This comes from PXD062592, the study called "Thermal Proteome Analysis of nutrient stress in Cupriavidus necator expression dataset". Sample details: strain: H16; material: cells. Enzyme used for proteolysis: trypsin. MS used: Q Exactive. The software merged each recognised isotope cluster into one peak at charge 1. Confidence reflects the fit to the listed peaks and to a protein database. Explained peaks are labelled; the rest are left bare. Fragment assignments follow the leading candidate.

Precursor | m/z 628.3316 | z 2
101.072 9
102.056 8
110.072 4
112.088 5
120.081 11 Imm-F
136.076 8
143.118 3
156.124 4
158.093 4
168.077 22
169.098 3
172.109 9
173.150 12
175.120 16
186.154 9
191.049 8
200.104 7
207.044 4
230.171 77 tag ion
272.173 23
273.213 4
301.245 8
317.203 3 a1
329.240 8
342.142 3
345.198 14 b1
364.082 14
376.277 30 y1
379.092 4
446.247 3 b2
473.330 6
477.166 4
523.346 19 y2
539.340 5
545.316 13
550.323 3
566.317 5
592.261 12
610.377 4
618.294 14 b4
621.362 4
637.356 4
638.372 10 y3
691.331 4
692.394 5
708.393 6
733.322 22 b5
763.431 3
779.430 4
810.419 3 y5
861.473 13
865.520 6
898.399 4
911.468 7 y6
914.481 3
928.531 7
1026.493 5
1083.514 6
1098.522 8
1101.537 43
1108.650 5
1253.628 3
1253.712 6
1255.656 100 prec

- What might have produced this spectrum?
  {"(tmt)-DTGDDFK(tmt)": "98%"}

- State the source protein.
  Amidohydrolase (E6A55_31655, A0AAF1D4P8), residues 277 to 283; the same sequence is also encoded elsewhere (other genes: 1).

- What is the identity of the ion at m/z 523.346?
  The signal at m/z 523.346 is annotated y2: the last 2 residues (FK), charge 1+.